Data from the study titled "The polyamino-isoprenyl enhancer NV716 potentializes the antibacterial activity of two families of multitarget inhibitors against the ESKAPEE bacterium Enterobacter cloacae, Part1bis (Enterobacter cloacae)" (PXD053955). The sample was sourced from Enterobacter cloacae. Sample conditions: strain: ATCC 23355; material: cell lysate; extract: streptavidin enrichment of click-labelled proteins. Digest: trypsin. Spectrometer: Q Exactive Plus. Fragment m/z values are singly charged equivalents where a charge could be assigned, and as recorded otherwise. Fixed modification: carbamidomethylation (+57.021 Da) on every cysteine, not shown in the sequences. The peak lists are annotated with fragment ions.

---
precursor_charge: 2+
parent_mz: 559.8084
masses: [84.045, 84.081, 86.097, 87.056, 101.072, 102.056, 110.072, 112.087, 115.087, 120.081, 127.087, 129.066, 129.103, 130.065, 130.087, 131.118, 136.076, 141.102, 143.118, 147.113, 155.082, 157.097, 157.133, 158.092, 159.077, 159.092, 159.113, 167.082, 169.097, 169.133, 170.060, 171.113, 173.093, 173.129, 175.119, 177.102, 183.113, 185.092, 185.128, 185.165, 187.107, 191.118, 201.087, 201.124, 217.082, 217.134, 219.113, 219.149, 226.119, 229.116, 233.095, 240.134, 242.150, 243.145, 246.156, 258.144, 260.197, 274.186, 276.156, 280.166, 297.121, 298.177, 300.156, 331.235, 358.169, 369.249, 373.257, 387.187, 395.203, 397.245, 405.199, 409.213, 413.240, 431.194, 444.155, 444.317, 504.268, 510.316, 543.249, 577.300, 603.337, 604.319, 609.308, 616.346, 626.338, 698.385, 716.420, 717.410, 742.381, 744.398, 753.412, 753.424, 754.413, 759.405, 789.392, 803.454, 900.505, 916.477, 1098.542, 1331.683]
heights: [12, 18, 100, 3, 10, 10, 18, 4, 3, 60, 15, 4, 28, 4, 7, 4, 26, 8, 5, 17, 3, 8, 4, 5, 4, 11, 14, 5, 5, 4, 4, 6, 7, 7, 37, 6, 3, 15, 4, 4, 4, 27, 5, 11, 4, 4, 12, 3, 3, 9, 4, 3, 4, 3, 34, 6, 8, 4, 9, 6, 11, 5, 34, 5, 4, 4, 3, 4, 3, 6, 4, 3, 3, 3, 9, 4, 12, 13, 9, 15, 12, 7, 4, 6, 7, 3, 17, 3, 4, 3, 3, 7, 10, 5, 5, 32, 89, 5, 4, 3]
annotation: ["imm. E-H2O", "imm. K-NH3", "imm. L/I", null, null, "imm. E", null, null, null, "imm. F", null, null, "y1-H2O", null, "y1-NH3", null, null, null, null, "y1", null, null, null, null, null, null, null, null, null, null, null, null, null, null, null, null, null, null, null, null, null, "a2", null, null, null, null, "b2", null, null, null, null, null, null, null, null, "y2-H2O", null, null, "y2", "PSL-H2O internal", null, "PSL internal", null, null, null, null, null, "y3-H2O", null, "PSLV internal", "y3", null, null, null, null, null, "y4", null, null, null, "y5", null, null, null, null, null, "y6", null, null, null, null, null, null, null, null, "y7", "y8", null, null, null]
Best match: FAPSLVVEEK, very high, 99%
Chemical formula: C52H83N11O16
Calculated monoisotopic mass: 1117.6019 Da
Mass error: +0.3 ppm
Explained intensity: 47%
Bond coverage: 8 of 9
Source protein: Acetylornithine/succinyldiaminopimelate aminotransferase (argD, A0AB37VN04)
Residues: 383-392
Order not fixed by the main ion series: F1-A2